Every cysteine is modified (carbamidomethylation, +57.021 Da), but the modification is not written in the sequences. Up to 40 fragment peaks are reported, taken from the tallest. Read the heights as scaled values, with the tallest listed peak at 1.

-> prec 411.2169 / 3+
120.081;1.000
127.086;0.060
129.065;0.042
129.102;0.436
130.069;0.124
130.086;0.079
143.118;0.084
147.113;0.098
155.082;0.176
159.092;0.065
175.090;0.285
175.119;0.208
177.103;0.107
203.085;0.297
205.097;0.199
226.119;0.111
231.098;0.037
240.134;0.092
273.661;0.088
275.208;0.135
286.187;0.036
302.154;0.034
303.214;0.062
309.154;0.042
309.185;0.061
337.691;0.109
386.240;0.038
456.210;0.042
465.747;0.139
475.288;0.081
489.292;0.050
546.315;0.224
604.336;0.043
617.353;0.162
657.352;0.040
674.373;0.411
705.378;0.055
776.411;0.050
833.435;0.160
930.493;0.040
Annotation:
129.102 y_1-18
203.085 b_2
175.090 a_2
833.435 y_8
465.747 y_9(2+)
275.208 y_2
226.119 internal PGA
147.113 y_1
475.288 y_4
130.086 y_1-17
705.378 y_6
776.411 y_7
604.336 y_5
456.210 internal PGATE
930.493 y_9
386.240 y_3-18
302.154 b_3
First choice: MAVPGATEAEKK, confident
Mods: none
Molecular formula: C52H90N14O18S
Matched intensity: 38%
Backbone bonds with an ion: 9 of 11
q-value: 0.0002

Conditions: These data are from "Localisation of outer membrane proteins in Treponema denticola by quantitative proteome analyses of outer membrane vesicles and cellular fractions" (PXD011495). Derived from Treponema denticola ATCC 35405. SDS-PAGE for 6 min, in-gel trypsin digestion, Orbitrap (Q Exactive) LC-MS/MS, label-free quantification with MaxQuant. Digested with trypsin. The spectra were recorded on Q Exactive.